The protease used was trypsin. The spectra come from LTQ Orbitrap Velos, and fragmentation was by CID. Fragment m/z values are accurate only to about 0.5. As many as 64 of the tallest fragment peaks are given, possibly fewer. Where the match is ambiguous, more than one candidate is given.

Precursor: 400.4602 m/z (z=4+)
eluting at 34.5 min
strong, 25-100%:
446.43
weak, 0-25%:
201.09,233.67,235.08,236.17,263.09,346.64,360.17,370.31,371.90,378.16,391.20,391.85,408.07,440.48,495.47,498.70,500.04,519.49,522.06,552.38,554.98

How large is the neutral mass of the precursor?
Result 1597.812 Da; calc: (m/z − 1.00728) × 4.

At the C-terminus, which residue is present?
Residue: arginine (R).

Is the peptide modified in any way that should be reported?
No, none.

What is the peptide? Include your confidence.
DFDLASQKVEYKR 95%

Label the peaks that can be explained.
233.67,y3^2
235.08,a2
263.09,b2
346.64,y8^3
370.31,y9^3
408.07,y10^3
446.43,y11^3
495.47,y12^3
519.49,y8^2
554.98,y9^2